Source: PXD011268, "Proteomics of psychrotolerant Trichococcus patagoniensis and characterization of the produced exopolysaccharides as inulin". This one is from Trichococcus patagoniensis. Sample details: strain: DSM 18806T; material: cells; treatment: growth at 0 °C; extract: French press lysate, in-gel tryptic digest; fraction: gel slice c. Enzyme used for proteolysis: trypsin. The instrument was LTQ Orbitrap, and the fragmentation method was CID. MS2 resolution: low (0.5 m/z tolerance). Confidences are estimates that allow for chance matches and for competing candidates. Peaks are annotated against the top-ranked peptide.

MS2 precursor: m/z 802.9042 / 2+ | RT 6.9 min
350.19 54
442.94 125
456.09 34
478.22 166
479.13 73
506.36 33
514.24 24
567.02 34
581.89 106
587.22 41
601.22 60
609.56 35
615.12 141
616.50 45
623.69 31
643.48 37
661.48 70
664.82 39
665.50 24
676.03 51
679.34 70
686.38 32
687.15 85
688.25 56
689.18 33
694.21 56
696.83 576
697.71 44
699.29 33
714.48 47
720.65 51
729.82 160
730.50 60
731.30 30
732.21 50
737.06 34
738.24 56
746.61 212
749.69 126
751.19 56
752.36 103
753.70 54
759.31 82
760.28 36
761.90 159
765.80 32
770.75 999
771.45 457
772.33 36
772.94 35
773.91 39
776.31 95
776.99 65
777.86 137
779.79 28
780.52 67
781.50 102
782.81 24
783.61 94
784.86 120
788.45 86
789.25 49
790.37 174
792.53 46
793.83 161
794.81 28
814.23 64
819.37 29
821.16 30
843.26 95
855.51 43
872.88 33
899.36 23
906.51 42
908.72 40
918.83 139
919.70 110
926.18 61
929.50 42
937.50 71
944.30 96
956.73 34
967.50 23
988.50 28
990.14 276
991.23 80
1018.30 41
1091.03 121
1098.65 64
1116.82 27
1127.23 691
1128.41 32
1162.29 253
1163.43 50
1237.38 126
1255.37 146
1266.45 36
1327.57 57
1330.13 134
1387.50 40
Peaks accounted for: 350.19 (b3), 442.94 (y5), 478.22 (b4), 479.13 (b4+i), 514.24 (y6), 587.22 (a5), 615.12 (b5), 696.83 (y13²⁺), 729.82 (b14²⁺), 746.61 (y14²⁺), 790.37 (y8), 793.83 (prec-H2O²⁺), 926.18 (b8-H2O), 944.30 (b8), 990.14 (y10), 991.23 (y10+i), 1091.03 (b9), 1127.23 (y11), 1128.41 (y11+i), 1162.29 (b10), 1163.43 (b10+i), 1237.38 (y12-H2O), 1255.37 (y12), 1387.50 (b13)
ID: IVHQHAEEM(+15.99)APAGAK (99%)
PTMs: oxidation on M9
Molecular formula: C68H109N21O22S
Calculated monoisotopic mass: 1603.7777 Da
Precursor error: +10.1 ppm
Matched intensity: 41%
Organism: Trichococcus patagoniensis
Precursor neutral mass: 1603.794 Da